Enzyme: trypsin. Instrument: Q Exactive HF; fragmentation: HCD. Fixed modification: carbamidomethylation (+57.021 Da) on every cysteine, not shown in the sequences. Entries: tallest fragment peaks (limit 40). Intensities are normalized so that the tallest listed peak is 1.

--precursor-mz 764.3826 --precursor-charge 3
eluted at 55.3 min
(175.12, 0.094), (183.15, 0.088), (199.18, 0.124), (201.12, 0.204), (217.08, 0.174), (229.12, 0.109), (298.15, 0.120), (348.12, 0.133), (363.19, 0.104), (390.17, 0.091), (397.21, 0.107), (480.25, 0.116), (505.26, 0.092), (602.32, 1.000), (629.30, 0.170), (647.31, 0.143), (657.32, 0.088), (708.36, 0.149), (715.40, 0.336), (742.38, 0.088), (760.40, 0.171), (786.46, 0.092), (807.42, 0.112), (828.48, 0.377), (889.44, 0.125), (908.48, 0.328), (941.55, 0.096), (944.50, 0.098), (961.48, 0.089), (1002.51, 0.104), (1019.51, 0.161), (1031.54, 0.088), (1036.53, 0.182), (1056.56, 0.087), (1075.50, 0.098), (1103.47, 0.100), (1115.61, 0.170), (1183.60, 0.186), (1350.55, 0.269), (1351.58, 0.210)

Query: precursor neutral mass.
2290.126 Da = 3 × (m/z − 1.00728).

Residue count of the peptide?
21 residues long.

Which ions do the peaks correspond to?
[(363.19, "y3 +SEK"), (505.26, "y5 +AA"), (602.32, "y6 +P"), (715.40, "y7 +I"), (828.48, "y8 +L"), (390.17, "b3 +PYE"), (647.31, "b6 +GSI"), (760.40, "b7 +L"), (889.44, "b8 +E"), (1075.50, "b10 +AD"), (1350.55, "b12 +CD"), (657.32, "y12-H2O^2"), (629.30, "b6-H2O"), (742.38, "b7-H2O"), (201.12, "int. SI"), (217.08, "int. SE"), (229.12, "int. DI")]

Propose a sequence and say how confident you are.
1. PYEGSILEADCDILIPAASEK | near certain

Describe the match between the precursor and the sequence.
Error +9.6 ppm vs. calculated m/z 764.3752.

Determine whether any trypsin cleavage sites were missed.
Zero missed sites.

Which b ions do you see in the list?
b3, b6, b7, b8, b10 and b12.